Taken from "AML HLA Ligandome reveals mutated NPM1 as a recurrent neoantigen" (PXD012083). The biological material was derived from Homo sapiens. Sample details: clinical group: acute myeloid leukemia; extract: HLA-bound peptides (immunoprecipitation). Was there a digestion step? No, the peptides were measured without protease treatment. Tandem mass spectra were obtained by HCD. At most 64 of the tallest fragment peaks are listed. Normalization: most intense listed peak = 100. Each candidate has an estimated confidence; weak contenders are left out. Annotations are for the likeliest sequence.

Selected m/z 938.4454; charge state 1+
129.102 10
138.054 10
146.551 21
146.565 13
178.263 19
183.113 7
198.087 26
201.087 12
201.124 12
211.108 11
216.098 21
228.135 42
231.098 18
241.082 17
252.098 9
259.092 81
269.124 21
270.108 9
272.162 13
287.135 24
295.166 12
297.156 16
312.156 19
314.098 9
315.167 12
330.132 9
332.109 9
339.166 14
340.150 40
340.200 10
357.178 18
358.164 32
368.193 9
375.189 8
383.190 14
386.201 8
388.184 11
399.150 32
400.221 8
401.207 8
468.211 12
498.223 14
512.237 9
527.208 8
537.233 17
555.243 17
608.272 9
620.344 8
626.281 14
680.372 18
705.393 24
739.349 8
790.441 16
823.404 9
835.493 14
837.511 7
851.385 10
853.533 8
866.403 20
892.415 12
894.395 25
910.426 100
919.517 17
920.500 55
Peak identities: 231.098 -> a2; 259.092 -> b2; 295.166 -> y2; 358.164 -> b3; 468.211 -> b4-18; 555.243 -> b5-18; 626.281 -> b6-18; 680.372 -> y6; 739.349 -> b7-18
What it could be:
1. EEVQSALY - highly likely, 90%
Modified residues: none
Formula: C41H63N9O16
Calculated mass: 937.4393 Da
Mass error: -1.2 ppm
Intensity explained: 19%
Observed mass: 937.438 Da
Residues the ladder does not order: Q4-A6, L7-Y8